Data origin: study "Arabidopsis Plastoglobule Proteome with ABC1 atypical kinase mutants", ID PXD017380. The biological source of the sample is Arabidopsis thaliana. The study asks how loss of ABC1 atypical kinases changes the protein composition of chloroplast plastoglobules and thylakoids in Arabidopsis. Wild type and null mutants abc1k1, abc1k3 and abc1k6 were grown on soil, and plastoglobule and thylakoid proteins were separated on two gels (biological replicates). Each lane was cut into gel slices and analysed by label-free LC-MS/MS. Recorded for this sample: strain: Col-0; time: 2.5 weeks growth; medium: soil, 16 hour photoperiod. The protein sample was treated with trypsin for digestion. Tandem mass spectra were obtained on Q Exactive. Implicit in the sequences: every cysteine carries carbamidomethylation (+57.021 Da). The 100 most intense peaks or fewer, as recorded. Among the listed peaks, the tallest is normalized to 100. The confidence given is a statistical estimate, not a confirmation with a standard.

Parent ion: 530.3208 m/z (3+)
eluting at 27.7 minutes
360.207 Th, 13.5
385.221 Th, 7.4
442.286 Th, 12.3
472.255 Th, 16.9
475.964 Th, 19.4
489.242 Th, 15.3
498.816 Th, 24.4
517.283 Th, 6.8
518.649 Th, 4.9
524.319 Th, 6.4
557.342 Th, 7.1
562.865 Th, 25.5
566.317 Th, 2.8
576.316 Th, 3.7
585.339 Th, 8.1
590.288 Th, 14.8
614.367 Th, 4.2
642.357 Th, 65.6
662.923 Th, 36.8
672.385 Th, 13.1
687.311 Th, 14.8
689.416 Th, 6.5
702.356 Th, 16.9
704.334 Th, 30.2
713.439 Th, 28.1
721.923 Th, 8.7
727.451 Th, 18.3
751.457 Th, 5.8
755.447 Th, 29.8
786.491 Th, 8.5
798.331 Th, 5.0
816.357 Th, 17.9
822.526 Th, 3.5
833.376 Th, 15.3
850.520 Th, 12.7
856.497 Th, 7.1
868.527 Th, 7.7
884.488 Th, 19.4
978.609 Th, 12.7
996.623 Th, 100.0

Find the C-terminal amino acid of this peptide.
Lysine [K].

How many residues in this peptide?
It has 14 residues.

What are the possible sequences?
YTSIKPLGDRVLVK (prob. 99%)

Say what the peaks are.
996.623 y9 | 662.923 y12++ | 713.439 y13++ | 562.865 y10++ | 498.816 y9++ | 475.964 y13+++ | 672.385 b12++ | 978.609 y9-H2O | 442.286 y12+++ | 721.923 b13++ | 786.491 y7 | 524.319 parent-H2O+++ | 576.316 b5-NH3 | 566.317 b10++
Further peaks fit a co-eluting peptide: RLDSIGLENTEANR, charge 3, m/z 529.94; its peaks: 385.221 b3 | 472.255 b4 | 489.242 y4 | 585.339 b5 | 590.288 y5 | 642.357 b6 | 704.334 y6 | 755.447 b7 | 833.376 y7 | 884.488 b8